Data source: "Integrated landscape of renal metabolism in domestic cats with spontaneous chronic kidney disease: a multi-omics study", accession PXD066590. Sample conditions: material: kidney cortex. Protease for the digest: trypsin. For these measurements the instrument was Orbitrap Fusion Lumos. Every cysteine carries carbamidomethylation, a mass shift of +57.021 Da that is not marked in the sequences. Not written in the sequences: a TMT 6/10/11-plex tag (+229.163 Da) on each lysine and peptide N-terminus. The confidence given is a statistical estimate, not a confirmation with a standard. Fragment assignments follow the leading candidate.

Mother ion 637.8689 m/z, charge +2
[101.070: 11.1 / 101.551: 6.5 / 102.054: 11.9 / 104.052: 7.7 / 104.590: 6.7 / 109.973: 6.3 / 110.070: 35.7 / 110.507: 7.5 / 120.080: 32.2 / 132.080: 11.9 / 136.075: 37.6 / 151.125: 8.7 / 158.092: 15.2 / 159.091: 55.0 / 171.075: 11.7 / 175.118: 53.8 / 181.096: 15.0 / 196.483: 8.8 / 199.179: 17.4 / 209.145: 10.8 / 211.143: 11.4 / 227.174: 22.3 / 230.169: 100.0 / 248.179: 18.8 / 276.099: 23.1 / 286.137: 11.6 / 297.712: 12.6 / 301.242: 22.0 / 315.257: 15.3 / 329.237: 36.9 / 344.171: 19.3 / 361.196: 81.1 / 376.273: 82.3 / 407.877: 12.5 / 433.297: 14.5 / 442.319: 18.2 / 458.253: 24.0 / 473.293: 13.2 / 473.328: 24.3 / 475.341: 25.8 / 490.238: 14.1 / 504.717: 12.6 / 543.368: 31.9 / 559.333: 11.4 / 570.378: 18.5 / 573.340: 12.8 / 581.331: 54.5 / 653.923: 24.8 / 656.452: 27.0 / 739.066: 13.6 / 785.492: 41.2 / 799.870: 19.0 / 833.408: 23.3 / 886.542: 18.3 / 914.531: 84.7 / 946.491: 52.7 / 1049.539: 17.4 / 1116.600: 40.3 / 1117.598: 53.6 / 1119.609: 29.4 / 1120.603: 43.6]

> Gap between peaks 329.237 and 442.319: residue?
The residue mass of leucine or isoleucine (L/I) is 113.084, which matches the gap of 113.082.

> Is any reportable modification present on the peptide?
No, nothing to report.

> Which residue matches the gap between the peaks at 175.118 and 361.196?
The interval measures 186.078 and matches tryptophan (W), residue mass 186.079.

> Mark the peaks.
175.118 (y1 +R), 361.196 (y2 +W), 490.238 (y3 +E), 833.408 (y6 +TLE), 946.491 (y7 +L), 329.237 (b1 +V), 442.319 (b2 +L), 543.368 (b3 +T), 656.452 (b4 +L), 785.492 (b5 +E), 914.531 (b6 +E), 158.092 (y1-17), 344.171 (y2-17), 301.242 (a1), 886.542 (a6), 102.054 (E immonium), 159.091 (W immonium), 230.169 (cleaved tag)

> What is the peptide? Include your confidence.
{"VLTLEEWR": "99%"}

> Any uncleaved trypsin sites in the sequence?
Missed sites: 0.

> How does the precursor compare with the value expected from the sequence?
The calculated m/z is 637.8689, so the error is -0.1 ppm.

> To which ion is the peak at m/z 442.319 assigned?
m/z 442.319 is b2: the first 2 residues (VL), charge 1+.

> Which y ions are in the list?
y1, y2, y3, y6 and y7.